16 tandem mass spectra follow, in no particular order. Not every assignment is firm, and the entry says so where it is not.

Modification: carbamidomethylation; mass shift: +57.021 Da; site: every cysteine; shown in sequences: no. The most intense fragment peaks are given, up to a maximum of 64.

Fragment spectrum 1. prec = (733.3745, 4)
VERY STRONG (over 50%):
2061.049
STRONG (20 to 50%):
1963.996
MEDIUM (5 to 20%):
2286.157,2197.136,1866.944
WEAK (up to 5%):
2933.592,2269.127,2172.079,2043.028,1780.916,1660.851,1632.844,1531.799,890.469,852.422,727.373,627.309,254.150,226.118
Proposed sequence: ALSAGTGSPQPPSFTYAQQREKPRVQE
P(correct): 90%
Not ruled out: none found
Modifications: none
Formula: C127H200N38O42
Calculated monoisotopic mass: 2929.4682 Da
Precursor error: +0.2 ppm
Order not fixed by the main ion series: A1-S8, P9-Q10, S13-F14, Y16-E27
Annotated peaks:
int(PQ) 226.118
b3-18 254.150
b8-18 627.309
b10-18 852.422
y12 1531.799
y13 1632.844
y15 1866.944
y16 1963.996
y17-18 2043.028
y17 2061.049
y18-17 2172.079
y19-17 2269.127
y19 2286.157

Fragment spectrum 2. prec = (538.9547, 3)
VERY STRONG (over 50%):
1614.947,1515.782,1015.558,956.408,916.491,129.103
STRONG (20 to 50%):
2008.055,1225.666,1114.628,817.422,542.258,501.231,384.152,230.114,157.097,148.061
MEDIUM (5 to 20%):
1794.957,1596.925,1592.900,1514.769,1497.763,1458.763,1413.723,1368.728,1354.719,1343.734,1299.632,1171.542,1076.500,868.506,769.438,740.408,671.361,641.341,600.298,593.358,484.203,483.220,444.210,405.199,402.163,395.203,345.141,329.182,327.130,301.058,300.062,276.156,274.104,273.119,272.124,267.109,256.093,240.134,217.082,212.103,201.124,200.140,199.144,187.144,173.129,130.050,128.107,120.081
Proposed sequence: VGDTQVVVFKHEKE
P(correct): 99%
Not ruled out: none found
Modifications: none
Formula: C72H115N19O23
Calculated monoisotopic mass: 1613.8413 Da
Precursor error: +0.6 ppm
Order not fixed by the main ion series: T4-Q5, F9-K10
Annotated peaks:
imm F 120.081
a2 129.103
y1-18 130.050
y1 148.061
b2 157.097
int(VV) 199.144
int(TQ-18) 212.103
int(DT) 217.082
int(TQ) 230.114
int(GDT-18) 256.093
int(HE) 267.109
b3 272.124
int(GDT) 274.104
y2 276.156
int(DTQ-18) 327.130
int(TQV) 329.182
int(DTQ) 345.141
int(KHE) 395.203
int(GDTQ) 402.163
y3 405.199
int(DTQV) 444.210
b5-18 483.220
b5-17 484.203
b5 501.231
y4 542.258
b6 600.298
y6 817.422
y7 916.491
y8 1015.558
y9 1114.628
y10-17 1225.666
y11 1343.734
y12 1458.763
y13-18 1497.763
y13 1515.782

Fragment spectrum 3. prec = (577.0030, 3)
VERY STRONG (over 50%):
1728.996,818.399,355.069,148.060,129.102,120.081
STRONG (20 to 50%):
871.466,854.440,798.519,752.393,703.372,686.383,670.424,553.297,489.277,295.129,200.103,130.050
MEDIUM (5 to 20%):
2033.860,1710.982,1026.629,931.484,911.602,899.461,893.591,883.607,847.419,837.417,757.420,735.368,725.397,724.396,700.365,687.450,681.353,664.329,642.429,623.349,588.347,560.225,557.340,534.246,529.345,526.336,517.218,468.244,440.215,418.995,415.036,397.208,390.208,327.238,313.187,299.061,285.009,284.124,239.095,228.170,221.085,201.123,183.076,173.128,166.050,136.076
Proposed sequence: TVRSILKIDDVVNTR
P(correct): 99%
Not ruled out: none found
Modifications: none
Formula: C74H133N23O24
Calculated monoisotopic mass: 1727.9894 Da
Precursor error: -1.3 ppm
Order not fixed by the main ion series: T1-V2, R3-I5, N13-R15
Annotated peaks:
a2 173.128
b2 201.123
int(VVN) 313.187
y3 390.208
y4 489.277
a5 529.345
b5 557.340
y5 588.347
a6 642.429
b6 670.424
y6 703.372
b7 798.519
y7 818.399
a8 883.607
b8-18 893.591
b8 911.602
y8 931.484
b9 1026.629
prec 1728.996

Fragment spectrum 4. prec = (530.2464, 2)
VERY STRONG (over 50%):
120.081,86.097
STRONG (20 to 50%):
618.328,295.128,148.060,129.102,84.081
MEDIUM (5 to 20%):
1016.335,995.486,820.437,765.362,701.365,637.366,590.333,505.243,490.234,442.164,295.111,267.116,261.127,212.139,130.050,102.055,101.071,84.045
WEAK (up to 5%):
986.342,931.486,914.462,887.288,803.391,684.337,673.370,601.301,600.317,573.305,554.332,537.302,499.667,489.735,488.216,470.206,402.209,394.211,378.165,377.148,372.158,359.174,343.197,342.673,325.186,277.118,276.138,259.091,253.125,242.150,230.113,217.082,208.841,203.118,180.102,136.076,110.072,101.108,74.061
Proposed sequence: KM(ox)TQIM(ox)FE
P(correct): 99%
Not ruled out: none found
Modifications: oxidation on M2 and oxidation on M6
Formula: C45H74N10O15S2
Calculated monoisotopic mass: 1058.4777 Da
Precursor error: +0.6 ppm
Order not fixed by the main ion series: K1-M2, T3-Q4
Annotated peaks:
imm T 74.061
imm E-18 84.045
imm K-17 84.081
imm L/I 86.097
imm Q 101.071
a1 101.108
imm E 102.055
imm F 120.081
y1-18 130.050
y1 148.060
b2-64 212.139
int(TQ) 230.113
int(QI) 242.150
b4(2+) 253.125
int(IM(ox)) 261.127
int(M(ox)F-28) 267.116
b2 276.138
y2-18 277.118
int(M(ox)F) 295.111
y2 295.128
int(TQI-18) 325.186
int(TQI) 343.197
b3-18 359.174
int(M(ox)TQ) 377.148
y3-64 378.165
y3 442.164
b4-17 488.216
int(M(ox)TQI) 490.234
b4 505.243
b5-64 554.332
a5 590.333
b5-18 600.317
b5-17 601.301
b5 618.328
b6-64 701.365
b6 765.362

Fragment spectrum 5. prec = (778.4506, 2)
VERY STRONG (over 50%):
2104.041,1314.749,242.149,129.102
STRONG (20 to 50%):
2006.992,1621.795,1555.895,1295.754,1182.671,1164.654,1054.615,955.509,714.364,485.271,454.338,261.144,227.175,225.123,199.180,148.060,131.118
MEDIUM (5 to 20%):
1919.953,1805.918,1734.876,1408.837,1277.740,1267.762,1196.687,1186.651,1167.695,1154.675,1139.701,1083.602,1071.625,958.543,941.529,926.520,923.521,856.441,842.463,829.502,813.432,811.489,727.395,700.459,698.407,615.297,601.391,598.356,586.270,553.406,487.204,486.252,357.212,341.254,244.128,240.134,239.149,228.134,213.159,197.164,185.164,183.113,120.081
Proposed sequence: LQKDLEEVKVLLE
P(correct): 99%
Not ruled out: none found
Modifications: none
Formula: C70H122N16O23
Calculated monoisotopic mass: 1554.8869 Da
Precursor error: -0.1 ppm
Order not fixed by the main ion series: L1-Q2
Annotated peaks:
y1 148.060
int(VL-28) 185.164
int(LL-28) 199.180
int(VL) 213.159
b2-17 225.123
int(LL) 227.175
b2 242.149
int(KD) 244.128
y2 261.144
int(KVL) 341.254
int(KDL) 357.212
int(KVLL) 454.338
b4 485.271
int(KDLE) 486.252
int(DLEE) 487.204
b5 598.356
y5 601.391
y6 700.459
b6 727.395
y7-18 811.489
y7 829.502
b7 856.441
b8 955.509
y8 958.543
y9 1071.625
b9 1083.602
a10 1154.675
b10-18 1164.654
b10 1182.671
y10 1186.651
a11 1267.762
b11-18 1277.740
b11 1295.754
y11 1314.749
b12 1408.837
prec 1555.895

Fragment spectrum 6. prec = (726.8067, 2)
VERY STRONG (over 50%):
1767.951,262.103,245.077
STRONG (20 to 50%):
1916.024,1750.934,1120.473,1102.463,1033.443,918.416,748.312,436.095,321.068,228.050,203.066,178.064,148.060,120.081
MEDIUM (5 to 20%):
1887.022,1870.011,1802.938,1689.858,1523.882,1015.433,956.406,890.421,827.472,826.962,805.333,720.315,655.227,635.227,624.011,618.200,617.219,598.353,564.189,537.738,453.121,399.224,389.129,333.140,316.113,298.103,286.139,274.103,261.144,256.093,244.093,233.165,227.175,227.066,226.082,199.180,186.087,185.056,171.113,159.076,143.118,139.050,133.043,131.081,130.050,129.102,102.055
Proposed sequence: CCDKALGLDSANE
P(correct): 99%
Not ruled out: none found
Modifications: only the fixed ones
Formula: C56H93N17O24S2
Calculated monoisotopic mass: 1451.6021 Da
Precursor error: -2.2 ppm
Order not fixed by the main ion series: none
Annotated peaks:
imm E 102.055
y1-18 130.050
int(SA-28) 131.081
a1 133.043
int(LG-28) 143.118
y1 148.060
int(SA) 159.076
int(LG) 171.113
int(DS-18) 185.056
int(AN) 186.087
int(DS) 203.066
y2-18 244.093
y2-17 245.077
int(DSA-18) 256.093
y2 262.103
int(DSA) 274.103
int(GLD) 286.139
y3-17 316.113
b2 321.068
y3 333.140
int(LGLD) 399.224
b3 436.095
b4 564.189
b5-18 617.219
b5-17 618.200
b5 635.227
a6 720.315
b6 748.312
b7 805.333
a8 890.421
b8 918.416
b9-18 1015.433
b9 1033.443
b10-18 1102.463
b10 1120.473

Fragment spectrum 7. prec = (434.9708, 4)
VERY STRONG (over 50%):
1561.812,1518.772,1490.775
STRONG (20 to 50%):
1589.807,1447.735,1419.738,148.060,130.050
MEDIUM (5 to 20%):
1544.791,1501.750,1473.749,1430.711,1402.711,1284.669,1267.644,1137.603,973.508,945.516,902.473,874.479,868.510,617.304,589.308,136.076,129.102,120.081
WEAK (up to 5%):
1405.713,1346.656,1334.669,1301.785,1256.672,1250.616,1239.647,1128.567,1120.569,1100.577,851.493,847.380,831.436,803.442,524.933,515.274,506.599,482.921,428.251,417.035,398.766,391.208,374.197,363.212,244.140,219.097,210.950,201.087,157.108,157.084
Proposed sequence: RSFPEHRARFYAAE
P(correct): 99%
Not ruled out: none found
Modifications: none
Formula: C78H113N25O21
Calculated monoisotopic mass: 1735.8543 Da
Precursor error: -0.1 ppm
Order not fixed by the main ion series: R1-S2, P4-E5, H6-R9
Annotated peaks:
imm F 120.081
y1-18 130.050
imm Y 136.076
y1 148.060
y2-18 201.087
y2 219.097
b2 244.140
a3 363.212
y9(3+) 374.197
b3 391.208
a5 589.308
b5 617.304
y9 1120.569
b9 1137.603
a10 1256.672
b10-17 1267.644
b10 1284.669
y11 1346.656
a11 1419.738
b11-17 1430.711
b11 1447.735
a12 1490.775
b12-17 1501.750
b12 1518.772
a13 1561.812
b13 1589.807

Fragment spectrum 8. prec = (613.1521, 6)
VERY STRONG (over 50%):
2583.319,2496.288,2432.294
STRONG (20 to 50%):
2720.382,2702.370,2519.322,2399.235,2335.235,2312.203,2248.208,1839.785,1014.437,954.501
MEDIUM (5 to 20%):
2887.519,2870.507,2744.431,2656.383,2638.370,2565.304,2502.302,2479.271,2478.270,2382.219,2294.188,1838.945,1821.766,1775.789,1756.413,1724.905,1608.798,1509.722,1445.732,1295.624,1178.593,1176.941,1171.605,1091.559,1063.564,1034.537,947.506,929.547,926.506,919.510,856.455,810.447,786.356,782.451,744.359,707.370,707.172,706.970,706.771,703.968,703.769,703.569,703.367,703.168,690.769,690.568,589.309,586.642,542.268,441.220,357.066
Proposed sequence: GSPARSSTPLHSPSPIRVHTVVDRPQQPM(ox)THRE
P(correct): 90%
Not ruled out: none found
Modifications: oxidation on M29
Formula: C155H253N53O49S
Calculated monoisotopic mass: 3672.8655 Da
Precursor error: +0.9 ppm
Order not fixed by the main ion series: G1-T8, P9-L10, P15-T20, V22-D23, R24-Q27, P28-M29, H31-E33
Annotated peaks:
y3 441.220
y4 542.268
b8 744.359
y6 786.356
a10 926.506
b10 954.501
a11 1063.564
b11 1091.559
b12 1178.593
y10 1295.624
y12-64 1445.732
y12 1509.722
y13 1608.798
y31-18(2+) 1756.413
y19-64 2248.208
y19-18 2294.188
y19 2312.203
y20-64 2335.235
y20-17 2382.219
y20 2399.235
y21-64 2432.294
y21-18 2478.270
y21-17 2479.271
y21 2496.288
y22-64 2519.322
y22-18 2565.304
y22 2583.319
y23-64 2656.383
y23-18 2702.370
y23 2720.382
b27-18 2870.507

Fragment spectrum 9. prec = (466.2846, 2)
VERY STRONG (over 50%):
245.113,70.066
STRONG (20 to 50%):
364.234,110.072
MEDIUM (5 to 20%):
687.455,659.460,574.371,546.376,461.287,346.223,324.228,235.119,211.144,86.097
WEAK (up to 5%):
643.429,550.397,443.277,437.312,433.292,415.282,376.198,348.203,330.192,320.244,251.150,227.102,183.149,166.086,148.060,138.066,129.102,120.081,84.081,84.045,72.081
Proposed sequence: LLHPIIPE
P(correct): 98%
Not ruled out: none found
Modifications: none
Formula: C45H74N10O11
Calculated monoisotopic mass: 930.5539 Da
Precursor error: +0.9 ppm
Order not fixed by the main ion series: L1-H3
Annotated peaks:
imm P 70.066
imm E-18 84.045
imm L/I 86.097
imm H 110.072
y1 148.060
int(PI-28) 183.149
int(PI) 211.144
y2-18 227.102
int(HP) 235.119
y2 245.113
int(LH) 251.150
int(PII) 324.228
b3-18 346.223
int(LHP) 348.203
b3 364.234
a4 433.292
b4-18 443.277
b4 461.287
a5 546.376
b5 574.371
a6 659.460
b6 687.455

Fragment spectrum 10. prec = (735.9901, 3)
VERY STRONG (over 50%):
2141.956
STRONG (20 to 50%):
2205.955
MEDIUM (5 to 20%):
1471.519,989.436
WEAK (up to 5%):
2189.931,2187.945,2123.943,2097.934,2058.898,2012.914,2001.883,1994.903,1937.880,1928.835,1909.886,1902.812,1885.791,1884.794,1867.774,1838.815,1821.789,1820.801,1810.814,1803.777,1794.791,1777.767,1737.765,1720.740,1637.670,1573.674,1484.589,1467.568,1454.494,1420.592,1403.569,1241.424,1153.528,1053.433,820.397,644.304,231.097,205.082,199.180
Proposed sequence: GRCGGRM(ox)FDCRDVAFTVGE
P(correct): 90%
Not ruled out: none found
Modifications: oxidation on M7
Formula: C89H140N30O30S3
Calculated monoisotopic mass: 2204.9514 Da
Precursor error: -1.3 ppm
Order not fixed by the main ion series: G1-R6, M7-D9, C10-D12, V13-T16
Annotated peaks:
y2 205.082
b6 644.304
b9-64 989.436
b9 1053.433
y10 1153.528
b12-64 1420.592
b12-17 1467.568
b12 1484.589
b14-17 1637.670
b15-64 1737.765
b16-64 1838.815
b16-18 1884.794
b16-17 1885.791
b16 1902.812
y17-64 1928.835
b17-64 1937.880
b18-64 1994.903
b17 2001.883
b18 2058.898
prec 2205.955

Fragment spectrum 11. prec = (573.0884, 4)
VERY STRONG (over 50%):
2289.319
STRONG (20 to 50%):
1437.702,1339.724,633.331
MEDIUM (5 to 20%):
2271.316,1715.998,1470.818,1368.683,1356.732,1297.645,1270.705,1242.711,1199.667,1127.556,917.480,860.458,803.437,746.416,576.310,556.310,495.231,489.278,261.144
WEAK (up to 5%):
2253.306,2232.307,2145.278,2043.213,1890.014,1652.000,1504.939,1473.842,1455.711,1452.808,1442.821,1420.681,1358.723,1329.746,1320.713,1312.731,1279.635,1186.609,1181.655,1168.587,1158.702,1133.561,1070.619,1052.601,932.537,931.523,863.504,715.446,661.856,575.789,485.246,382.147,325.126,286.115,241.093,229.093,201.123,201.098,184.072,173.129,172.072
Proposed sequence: GSSKKVKTDTVLILCRKKVE
P(correct): 90%
Not ruled out: none found
Modifications: only the fixed ones
Formula: C99H181N29O30S
Calculated monoisotopic mass: 2288.3250 Da
Precursor error: -0.2 ppm
Order not fixed by the main ion series: S3-K7, T10-V11, L14-K18, V19-E20
Annotated peaks:
b7 715.446
b9 931.523
y7 932.537
y9 1158.702
y12 1473.842
b18 2043.213
y18 2145.278
y19 2232.307
prec 2289.319

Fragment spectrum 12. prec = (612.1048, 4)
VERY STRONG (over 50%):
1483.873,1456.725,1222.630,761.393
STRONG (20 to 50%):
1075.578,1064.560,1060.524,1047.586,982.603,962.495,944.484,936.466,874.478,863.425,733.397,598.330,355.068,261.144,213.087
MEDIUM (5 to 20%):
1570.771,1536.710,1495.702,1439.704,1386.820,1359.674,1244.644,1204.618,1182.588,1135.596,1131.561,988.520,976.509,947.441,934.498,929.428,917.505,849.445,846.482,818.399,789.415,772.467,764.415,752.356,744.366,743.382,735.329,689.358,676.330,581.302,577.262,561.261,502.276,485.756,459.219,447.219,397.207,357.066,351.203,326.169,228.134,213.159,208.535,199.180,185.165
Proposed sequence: SKPGPVGPELPPGHIPIQVIRKE
P(correct): 60%
Not ruled out: something unlisted, probability 40%
Annotated peaks:
b13-18(2+) 598.330
y6 772.467
b9 849.445
y8 982.603
y12 1386.820
y13 1483.873

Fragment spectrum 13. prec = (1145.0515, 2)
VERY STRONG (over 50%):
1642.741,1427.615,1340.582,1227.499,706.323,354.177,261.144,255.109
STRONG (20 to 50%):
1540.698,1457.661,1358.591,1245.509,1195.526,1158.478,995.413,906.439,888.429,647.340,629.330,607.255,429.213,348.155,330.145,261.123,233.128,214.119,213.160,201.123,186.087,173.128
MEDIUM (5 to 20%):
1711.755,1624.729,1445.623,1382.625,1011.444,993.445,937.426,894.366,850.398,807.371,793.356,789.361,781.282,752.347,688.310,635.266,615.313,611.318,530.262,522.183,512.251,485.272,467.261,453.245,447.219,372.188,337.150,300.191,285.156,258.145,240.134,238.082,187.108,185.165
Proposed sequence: TVPYSVCVSSDYSIVNASVLE
P(correct): 90%
Not ruled out: none found
Modifications: only the fixed ones
Formula: C100H157N23O36S
Calculated monoisotopic mass: 2288.0882 Da
Precursor error: +0.1 ppm
Order not fixed by the main ion series: T1-V2, P3-V6, S9-D11, I14-V19, L20-E21
Annotated peaks:
a2 173.128
b2 201.123
int(ASV-18) 240.134
int(ASV) 258.145
y2 261.144
int(VNA) 285.156
int(SIV) 300.191
int(PYS-18) 330.145
int(PYS) 348.155
int(VNAS) 372.188
b5-18 530.262
int(PYSVC) 607.255
b6-18 629.330
b6 647.340
int(PYSVCV) 706.323
b7-18 789.361
b7 807.371
b8-18 888.429
b8 906.439
b11 1195.526
b12-18 1340.582
b12 1358.591
b13-18 1427.615
b13 1445.623
b14-18 1540.698

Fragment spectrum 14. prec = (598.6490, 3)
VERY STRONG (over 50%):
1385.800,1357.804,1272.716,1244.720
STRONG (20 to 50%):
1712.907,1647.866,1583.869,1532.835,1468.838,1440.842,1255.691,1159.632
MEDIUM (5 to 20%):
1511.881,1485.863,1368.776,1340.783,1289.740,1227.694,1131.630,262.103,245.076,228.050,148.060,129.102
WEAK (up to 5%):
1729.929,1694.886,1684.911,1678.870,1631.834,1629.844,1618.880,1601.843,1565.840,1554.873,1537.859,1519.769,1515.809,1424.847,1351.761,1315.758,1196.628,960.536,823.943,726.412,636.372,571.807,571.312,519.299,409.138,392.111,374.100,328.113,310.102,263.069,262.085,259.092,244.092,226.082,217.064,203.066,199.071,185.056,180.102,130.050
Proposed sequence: KGLYRRGEAQLLM(ox)NE
P(correct): 90%
Not ruled out: none found
Modifications: oxidation on M13
Formula: C76H128N24O24S
Calculated monoisotopic mass: 1792.9254 Da
Precursor error: -0.1 ppm
Order not fixed by the main ion series: K1-E8, A9-Q10
Annotated peaks:
y1-18 130.050
y1 148.060
y2-18 244.092
y2-17 245.076
int(M(ox)N) 262.085
y2 262.103
y3-17 392.111
y3 409.138
b10-18(2+) 571.312
b10-17(2+) 571.807
b14(2+) 823.943
b8 960.536
a10 1131.630
b10 1159.632
a11 1244.720
b11-17 1255.691
b11 1272.716
a12 1357.804
b12-17 1368.776
b12 1385.800
b13-64 1468.838
b13-17 1515.809
b13 1532.835
y14-64 1601.843
b14-17 1629.844

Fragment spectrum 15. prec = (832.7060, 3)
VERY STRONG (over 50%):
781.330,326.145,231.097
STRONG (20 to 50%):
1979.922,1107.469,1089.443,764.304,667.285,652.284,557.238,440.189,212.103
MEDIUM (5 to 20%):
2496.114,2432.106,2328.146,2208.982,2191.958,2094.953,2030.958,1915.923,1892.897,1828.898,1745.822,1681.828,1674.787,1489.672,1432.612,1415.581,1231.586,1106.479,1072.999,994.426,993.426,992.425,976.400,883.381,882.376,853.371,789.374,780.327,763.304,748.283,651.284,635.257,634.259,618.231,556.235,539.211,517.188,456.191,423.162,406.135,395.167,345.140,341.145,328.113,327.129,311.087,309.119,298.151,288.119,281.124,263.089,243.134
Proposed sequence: TGENDSFAGKGHTNQVSRM(ox)TVDE
P(correct): 90%
Not ruled out: none found
Modifications: oxidation on M19
Formula: C100H158N32O41S
Calculated monoisotopic mass: 2495.0983 Da
Precursor error: -0.9 ppm
Order not fixed by the main ion series: T1-E3, G9-K10, G11-V16, S17-V21, D22-E23
Annotated peaks:
y2 263.089
b3 288.119
b5 517.188
y7-64 789.374
y7 853.371
y11-64 1231.586
y13 1489.672
y15 1674.787
y16-64 1681.828
y16 1745.822
y17-64 1828.898
y17 1892.897
y18-64 1915.923
y18 1979.922
y19-64 2030.958
y19 2094.953
y20-17 2191.958
y20 2208.982
prec 2496.114

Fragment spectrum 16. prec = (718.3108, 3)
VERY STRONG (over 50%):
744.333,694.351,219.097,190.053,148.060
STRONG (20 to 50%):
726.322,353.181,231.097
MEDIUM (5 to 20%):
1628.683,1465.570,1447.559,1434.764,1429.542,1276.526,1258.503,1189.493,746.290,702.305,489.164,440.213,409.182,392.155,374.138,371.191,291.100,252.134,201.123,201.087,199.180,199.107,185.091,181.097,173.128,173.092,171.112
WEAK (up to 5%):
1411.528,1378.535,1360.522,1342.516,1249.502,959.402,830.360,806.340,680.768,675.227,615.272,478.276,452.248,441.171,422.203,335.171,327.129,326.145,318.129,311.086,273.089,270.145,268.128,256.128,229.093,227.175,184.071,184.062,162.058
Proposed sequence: (ac)-M(ox)TTDEGAKNNEESPTATVAE
P(correct): 90%
Not ruled out: none found
Modifications: acetylation on the N-terminus and oxidation on M1
Formula: C85H137N23O40S
Calculated monoisotopic mass: 2151.9114 Da
Precursor error: -0.4 ppm
Order not fixed by the main ion series: T3-E11, P14-V18
Annotated peaks:
y1 148.060
a1 162.058
b1 190.053
y2-18 201.087
y2 219.097
int(PTA-18) 252.134
int(PTA) 270.145
b2-18 273.089
b2 291.100
int(TTD) 318.129
int(PTAT) 371.191
b3-18 374.138
b4-18 489.164
b6-18 675.227
b12-18(2+) 680.768
b18-17(2+) 959.402
b11 1249.502
b12-18 1360.522
b12 1378.535
b13-18 1447.559
b13 1465.570

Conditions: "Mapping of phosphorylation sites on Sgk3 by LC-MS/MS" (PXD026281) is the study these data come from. Sample species: Homo sapiens. Sample conditions: strain: HEK 293T cells (expression host); material: purified recombinant Sgk3 protein; extract: GluC digest. Cleavage enzyme: Glu-C. These spectra were measured on Q Exactive. Note that fragments of known charge are reported as if singly charged.